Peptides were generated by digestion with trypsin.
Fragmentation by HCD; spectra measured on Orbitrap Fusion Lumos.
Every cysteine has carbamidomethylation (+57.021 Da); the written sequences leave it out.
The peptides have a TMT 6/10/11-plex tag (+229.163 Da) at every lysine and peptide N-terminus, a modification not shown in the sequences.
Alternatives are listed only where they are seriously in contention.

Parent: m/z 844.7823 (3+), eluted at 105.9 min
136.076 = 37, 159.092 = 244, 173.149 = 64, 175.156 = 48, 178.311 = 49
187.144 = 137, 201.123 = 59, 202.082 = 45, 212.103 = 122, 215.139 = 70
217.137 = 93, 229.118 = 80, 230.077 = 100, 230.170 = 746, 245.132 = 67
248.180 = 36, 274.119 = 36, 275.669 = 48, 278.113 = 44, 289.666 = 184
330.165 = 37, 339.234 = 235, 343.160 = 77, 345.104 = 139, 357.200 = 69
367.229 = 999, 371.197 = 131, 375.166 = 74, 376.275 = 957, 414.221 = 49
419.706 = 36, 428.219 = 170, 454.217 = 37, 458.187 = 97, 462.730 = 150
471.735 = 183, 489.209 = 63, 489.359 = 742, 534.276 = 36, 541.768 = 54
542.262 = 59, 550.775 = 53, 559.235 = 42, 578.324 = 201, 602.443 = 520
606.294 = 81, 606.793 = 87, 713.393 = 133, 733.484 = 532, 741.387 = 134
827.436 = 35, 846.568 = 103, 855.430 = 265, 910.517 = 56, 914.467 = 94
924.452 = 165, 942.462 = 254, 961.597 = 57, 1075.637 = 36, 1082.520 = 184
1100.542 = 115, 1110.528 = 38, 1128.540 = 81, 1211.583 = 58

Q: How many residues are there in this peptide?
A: Residues: 17.

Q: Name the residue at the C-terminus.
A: Lysine, symbol K.

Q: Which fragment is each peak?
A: 136.076: Imm-Y | 159.092: Imm-W | 187.144: internal-TL-28 | 201.123: internal-LD-28 | 202.082: internal-NS | 212.103: internal-PN | 215.139: internal-TL | 217.137: internal-IM-28 | 229.118: internal-LD | 230.077: internal-DN | 230.170: whole tag | 245.132: internal-IM | 274.119: internal-SW | 278.113: internal-NY | 289.666: b3^2+ | 330.165: internal-TLD | 339.234: a1 | 343.160: internal-LDN | 345.104: internal-DND | 367.229: b1 | 371.197: b4^2+ | 375.166: internal-PNY | 376.275: y1 | 419.706: b5-17^2+ | 428.219: b5^2+ | 458.187: internal-LDND | 462.730: b6-18^2+ | 471.735: b6^2+ | 489.209: internal-PNYN | 489.359: y2 | 578.324: b3 | 602.443: y3 | 606.294: b8-18^2+ | 606.793: b8-18^2+ iso1 | 713.393: a4 | 733.484: y4 | 741.387: b4 | 827.436: a5 | 846.568: y5 | 855.430: b5 | 914.467: a6 | 924.452: b6-18 | 942.462: b6 | 961.597: y6 | 1075.637: y7 | 1100.542: a7 | 1110.528: b7-18 | 1128.540: b7 | 1211.583: b8-18

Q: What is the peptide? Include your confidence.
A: HPNYNSWTLDNDIMLIK
Probability: 0.99

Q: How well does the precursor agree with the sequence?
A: Against the calculated m/z of 844.7822, the error is +0.1 ppm.